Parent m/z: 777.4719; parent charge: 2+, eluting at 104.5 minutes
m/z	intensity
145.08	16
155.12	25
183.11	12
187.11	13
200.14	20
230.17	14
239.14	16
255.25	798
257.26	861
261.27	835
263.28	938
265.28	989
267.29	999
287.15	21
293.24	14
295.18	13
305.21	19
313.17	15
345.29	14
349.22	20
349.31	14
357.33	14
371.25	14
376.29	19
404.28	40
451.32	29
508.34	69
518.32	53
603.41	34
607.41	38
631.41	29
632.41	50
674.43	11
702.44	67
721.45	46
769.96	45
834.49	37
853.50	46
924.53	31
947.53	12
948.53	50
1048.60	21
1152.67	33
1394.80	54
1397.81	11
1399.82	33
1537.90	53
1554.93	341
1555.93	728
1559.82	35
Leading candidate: (tmtpro)-VNLAMNVGK(tmtpro)
Estimated confidence: good
PTMs: a TMTpro tag on the N-terminus and a TMTpro tag on K9
Elemental formula: C56[13C]14H122N14[15N]4O18S
Matched intensity: 6%
Cleavages seen: 8 of 8
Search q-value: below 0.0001
Order not fixed by the main ion series: none
Peaks accounted for: 451.32 = y1+; 508.34 = y2+; 607.41 = y3+; 721.45 = y4+; 404.28 = b1+; 518.32 = b2+; 631.41 = b3+; 702.44 = b4+; 947.53 = b6+; 376.29 = a1+; 603.41 = a3+; 305.21 = tag ion

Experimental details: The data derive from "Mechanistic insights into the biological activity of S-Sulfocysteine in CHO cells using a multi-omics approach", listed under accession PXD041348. Organism: Cricetulus griseus. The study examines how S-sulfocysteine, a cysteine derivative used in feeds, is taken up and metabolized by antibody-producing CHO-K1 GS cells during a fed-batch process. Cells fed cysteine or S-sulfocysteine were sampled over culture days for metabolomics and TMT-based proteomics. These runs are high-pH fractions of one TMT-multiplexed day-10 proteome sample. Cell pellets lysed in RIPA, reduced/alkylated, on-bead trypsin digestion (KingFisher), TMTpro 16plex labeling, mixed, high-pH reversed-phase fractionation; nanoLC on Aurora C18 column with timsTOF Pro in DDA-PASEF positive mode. Sample conditions: run type: fraction series; strain: CHO-K1 GS; material: cells; extract: tryptic peptides, high pH reversed-phase fraction; fraction: fraction 4. Cleaved with trypsin. Instrument = timsTOF Pro.